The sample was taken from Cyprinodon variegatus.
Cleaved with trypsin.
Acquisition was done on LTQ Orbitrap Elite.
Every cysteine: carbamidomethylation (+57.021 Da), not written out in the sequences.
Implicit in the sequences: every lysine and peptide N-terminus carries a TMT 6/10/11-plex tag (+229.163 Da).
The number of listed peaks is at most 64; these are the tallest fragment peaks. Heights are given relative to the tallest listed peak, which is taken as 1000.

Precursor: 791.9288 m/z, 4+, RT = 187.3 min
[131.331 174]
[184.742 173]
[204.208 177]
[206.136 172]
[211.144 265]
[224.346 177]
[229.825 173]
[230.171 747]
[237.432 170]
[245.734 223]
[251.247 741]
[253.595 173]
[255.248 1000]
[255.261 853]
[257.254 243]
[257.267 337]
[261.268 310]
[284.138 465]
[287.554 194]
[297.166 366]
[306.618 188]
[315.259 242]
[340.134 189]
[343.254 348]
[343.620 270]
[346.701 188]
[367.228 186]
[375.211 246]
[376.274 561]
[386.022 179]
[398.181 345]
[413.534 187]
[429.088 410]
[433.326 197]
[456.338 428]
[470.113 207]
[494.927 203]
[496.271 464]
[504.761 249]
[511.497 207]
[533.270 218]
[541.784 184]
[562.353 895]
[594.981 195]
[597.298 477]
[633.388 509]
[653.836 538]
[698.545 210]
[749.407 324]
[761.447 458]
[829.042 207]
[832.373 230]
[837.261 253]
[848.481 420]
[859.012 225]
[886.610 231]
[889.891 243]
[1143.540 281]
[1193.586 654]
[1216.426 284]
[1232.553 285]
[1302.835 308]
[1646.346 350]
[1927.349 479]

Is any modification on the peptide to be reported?
No, none.

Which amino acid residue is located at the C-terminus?
It is lysine (K).

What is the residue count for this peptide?
Residues: 23.

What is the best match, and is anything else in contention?
HEPVGVCGQIIPWNFPLVMQAWK
Certainty: 99%

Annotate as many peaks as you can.
| m/z | ion |
|---|---|
| 230.17 | intact tag |
| 297.17 | b3^2 |
| 346.70 | b4^2 |
| 367.23 | b1 |
| 375.21 | b5^2 |
| 376.27 | y1 |
| 398.18 | PWN internal |
| 496.27 | b2 |
| 504.76 | b7^2 |
| 533.27 | b8^2 |
| 562.35 | y2 |
| 597.30 | b9^2 |
| 633.39 | y3 |
| 653.84 | b10^2 |
| 749.41 | b5 |
| 761.45 | y4 |
| 848.48 | b6 |
| 1193.59 | b9 |

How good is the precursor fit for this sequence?
Expected m/z 791.9290; deviation -0.3 ppm.

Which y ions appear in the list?
y1, y2, y3 and y4.

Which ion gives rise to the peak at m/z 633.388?
m/z 633.388 is identified as y3, representing the last 3 residues (AWK), charge 1+.

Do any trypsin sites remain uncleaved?
No missed cleavages.